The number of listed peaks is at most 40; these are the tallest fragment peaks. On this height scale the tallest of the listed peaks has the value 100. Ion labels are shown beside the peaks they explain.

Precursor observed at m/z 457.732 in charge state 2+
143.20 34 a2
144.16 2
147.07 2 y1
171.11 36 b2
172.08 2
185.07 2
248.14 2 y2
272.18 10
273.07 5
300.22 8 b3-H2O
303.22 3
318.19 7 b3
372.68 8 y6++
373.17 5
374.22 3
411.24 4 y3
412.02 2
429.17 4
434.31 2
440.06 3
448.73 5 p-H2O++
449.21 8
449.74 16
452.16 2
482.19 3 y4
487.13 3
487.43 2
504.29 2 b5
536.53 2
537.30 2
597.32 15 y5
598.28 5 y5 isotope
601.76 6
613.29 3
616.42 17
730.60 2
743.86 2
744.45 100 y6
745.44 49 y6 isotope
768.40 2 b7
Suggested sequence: GIFDAYTK
Reliability: 0.99
Mods: none
Chemical formula: C43H63N9O13
Explained intensity: 72%
Cleavages seen: 6 of 7

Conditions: Origin (species): Prymnesium parvum. Conditions of this sample: strain: 12B1; material: lyophilized cell pellet; extract: tryptic peptides (urea/SDS lysate). Peptides were generated by digestion with trypsin. The instrument in this experiment was Orbitrap Fusion; ions were fragmented by CID. Fragment tolerance: 0.5 m/z.